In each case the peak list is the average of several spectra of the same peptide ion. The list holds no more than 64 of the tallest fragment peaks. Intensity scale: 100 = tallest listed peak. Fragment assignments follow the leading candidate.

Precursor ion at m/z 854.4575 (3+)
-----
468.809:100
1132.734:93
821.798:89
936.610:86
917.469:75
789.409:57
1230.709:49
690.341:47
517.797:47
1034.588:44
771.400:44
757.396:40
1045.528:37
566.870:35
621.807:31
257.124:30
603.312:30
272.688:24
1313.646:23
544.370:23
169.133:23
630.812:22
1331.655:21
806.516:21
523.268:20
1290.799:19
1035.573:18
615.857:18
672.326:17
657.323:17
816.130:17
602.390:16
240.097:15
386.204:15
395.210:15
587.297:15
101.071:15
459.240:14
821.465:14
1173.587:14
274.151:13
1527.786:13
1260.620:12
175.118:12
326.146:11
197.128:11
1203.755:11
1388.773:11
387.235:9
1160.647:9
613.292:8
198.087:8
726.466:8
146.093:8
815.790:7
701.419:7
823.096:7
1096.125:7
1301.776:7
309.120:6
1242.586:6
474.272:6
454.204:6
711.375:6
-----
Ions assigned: 175.12 [y1], 544.37 [y3], 272.69 [y3++], 711.38 [y4], 1034.59 [y7], 517.80 [y7++], 1230.71 [y9], 615.86 [y9++], 1388.77 [y11], 274.15 [b1], 387.24 [b2], 474.27 [b3], 603.31 [b4], 690.34 [b5], 789.41 [b6], 917.47 [b7], 1045.53 [b8], 1173.59 [b9], 1260.62 [b10], 1331.66 [b11], 1527.79 [b13], 726.47 [y5-H3PO4], 936.61 [y7-H3PO4], 468.81 [y7-H3PO4++], 1132.73 [y9-H3PO4], 566.87 [y9-H3PO4++], 1203.76 [y10-H3PO4], 602.39 [y10-H3PO4++], 1290.80 [y11-H3PO4], 672.33 [b5-H2O], 771.40 [b6-H2O], 1313.65 [b11-H2O], 821.80 [precursor-H3PO4+++], 169.13 [int(PV-CO)], 197.13 [int(PV)], 257.12 [int(QQ)], 101.07 [Q immonium], 1035.57 [y7 M+1]
Best hit: (+144.10)-ELSESVQQQSAPVPLIS(+79.97)PK(+144.10)R [near certain, 99%]
Calculated monoisotopic mass: 2560.3506 Da | Backbone bonds with an ion: 15 of 19 | Order not shown by the fragments: P12-V13, P14-I16, P18-K19

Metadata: Sample: Mus musculus. Ion dissociation was performed by HCD.